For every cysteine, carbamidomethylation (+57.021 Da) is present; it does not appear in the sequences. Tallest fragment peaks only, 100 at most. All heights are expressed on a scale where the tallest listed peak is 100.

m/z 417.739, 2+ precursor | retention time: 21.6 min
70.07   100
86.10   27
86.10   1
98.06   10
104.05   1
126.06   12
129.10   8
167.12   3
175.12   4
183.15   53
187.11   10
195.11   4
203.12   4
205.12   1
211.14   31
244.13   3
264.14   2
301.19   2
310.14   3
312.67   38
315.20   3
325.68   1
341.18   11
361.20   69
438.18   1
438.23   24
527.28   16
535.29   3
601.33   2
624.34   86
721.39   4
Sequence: LPPPDKPA - 0.98
Formula: C39H63N9O11; Monoisotopic mass: 833.4647 Da; Bonds covered: 5 of 7; Protein: DUF937 domain-containing protein (EHO51_15195, A0A3G8M9T5); Precursor neutral mass: 833.463 Da; Order taken from the database: P4-D5, P7-A8
Fragment matches: 70.07 P immonium; 86.10 L/I immonium; 167.12 internal PP-CO; 183.15 a2+; 187.11 y2+; 195.11 internal PP; 211.14 b2+; 244.13 internal DK; 264.14 y5++; 310.14 internal PPD; 312.67 y6++; 315.20 y3+; 341.18 internal PDK; 361.20 y7++; 438.23 internal PPDK; 527.28 y5+; 535.29 internal PPPDK; 624.34 y6+; 721.39 y7+

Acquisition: The sample material stems from Methylocystis hydrogenophila. Sample details: strain: SC2; material: cells. Protease used: trypsin. The mass spectrometer used for acquisition was Q Exactive.